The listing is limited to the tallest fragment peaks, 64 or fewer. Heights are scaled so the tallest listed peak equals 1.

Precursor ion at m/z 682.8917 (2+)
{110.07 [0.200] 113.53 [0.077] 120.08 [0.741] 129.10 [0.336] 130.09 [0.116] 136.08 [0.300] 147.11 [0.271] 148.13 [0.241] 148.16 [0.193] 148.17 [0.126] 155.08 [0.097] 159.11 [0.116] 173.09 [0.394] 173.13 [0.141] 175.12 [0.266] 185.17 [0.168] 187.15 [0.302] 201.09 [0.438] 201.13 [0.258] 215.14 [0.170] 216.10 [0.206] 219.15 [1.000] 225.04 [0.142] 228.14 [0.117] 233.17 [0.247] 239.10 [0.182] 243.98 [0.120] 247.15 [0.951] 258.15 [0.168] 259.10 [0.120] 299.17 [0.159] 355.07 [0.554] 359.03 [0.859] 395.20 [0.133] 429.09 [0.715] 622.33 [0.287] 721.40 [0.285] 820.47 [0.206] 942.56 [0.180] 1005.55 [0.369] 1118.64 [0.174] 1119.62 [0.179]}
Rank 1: VFIGQVVLNTM[Oxidation]K
How sure: high, 99%
Chemical formula: C62H105N15O17S | Calculated monoisotopic mass: 1363.7534 Da | Error: +11.3 ppm | Explained intensity: 41% | Bonds covered: 7 of 11 | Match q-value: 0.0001 | Neutral mass: 1363.769 Da
Identified fragments: 120.08 (immonium F) | 129.10 (y1-H2O+) | 130.09 (y1-NH3+) | 147.11 (y1+) | 219.15 (a2+) | 247.15 (b2+) | 299.17 (int(IGQ)) | 395.20 (y3+) | 622.33 (y5+) | 721.40 (y6+) | 820.47 (y7+) | 1005.55 (y9+) | 1118.64 (y10+)

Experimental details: Digestion enzyme: trypsin. Instrument: Orbitrap Fusion (fragmentation by HCD).